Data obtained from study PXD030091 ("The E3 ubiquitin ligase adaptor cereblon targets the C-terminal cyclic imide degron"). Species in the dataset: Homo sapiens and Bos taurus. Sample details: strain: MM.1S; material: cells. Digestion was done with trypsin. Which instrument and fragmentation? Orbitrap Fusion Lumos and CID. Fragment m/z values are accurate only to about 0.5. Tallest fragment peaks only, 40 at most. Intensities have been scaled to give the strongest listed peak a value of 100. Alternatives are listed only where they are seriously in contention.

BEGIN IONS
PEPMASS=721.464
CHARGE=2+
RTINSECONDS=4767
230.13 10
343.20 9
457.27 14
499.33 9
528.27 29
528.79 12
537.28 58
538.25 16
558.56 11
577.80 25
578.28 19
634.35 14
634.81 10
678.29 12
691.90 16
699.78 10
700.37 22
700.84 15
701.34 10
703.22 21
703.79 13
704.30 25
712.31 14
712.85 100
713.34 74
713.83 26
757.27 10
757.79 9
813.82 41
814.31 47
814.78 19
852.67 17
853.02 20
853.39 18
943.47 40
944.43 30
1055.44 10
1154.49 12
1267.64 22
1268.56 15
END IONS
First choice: [+229.1629]-IRPFAVAAVLR
Reliability: 99%
Modifications: a TMT 6/10/11-plex tag on the N-terminus; Calculated monoisotopic mass: 1440.9132 Da; Intensity explained: 42%; Organism: Homo sapiens; Precursor neutral mass: 1440.913 Da
Fragment ions: y9 at 943.47, b1 at 343.20, b2 at 499.33, b5 at 814.31, b6++ at 457.27, b8 at 1055.44, b8++ at 528.27, b9 at 1154.49, b9++ at 577.80, b10 at 1267.64, b10++ at 634.35, b3-H2O at 578.28, parent-H2O++ at 712.31, parent-NH3++ at 713.34, y9 iso1 at 944.43, b10 iso1 at 1268.56